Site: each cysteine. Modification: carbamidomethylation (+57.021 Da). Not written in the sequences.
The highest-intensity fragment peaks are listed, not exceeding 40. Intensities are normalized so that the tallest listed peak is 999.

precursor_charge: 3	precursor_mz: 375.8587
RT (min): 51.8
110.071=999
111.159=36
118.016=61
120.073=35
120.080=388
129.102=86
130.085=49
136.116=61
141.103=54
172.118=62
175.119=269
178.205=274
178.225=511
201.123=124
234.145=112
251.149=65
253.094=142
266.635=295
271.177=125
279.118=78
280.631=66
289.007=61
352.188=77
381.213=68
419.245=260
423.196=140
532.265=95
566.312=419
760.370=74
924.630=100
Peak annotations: 175.119: y1 | 419.245: y3 | 566.312: y4 | 352.188: y5²⁺ | 253.094: b2 | 423.196: b4 | 280.631: b5²⁺ | 271.177: y2-NH3 | 279.118: internal FM | 110.071: imm. H | 120.080: imm. F
Proposed peptide: HDLGHFMLR (near certain, 99%)
Formula: C50H76N16O12S
Matched intensity: 57%
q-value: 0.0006
Protein: Flavin reductase (NADPH) (BLVRB, P30043)
Location: 179-187
Taxon: Homo sapiens
Measured neutral mass: 1124.554 Da
Order taken from the database: H1-D2, L3-G4, M7-L8

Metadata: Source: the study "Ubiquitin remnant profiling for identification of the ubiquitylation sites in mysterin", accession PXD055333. Sample species: Homo sapiens. The sample: strain: HEK293T; material: cells; genotype: mysterin RING finger and RZ finger mutant (H4014N/H4509A) overexpression; extract: K-ε-GG ubiquitin remnant peptide enrichment. The sample was digested using trypsin. Acquisition: HCD on Orbitrap Fusion Lumos.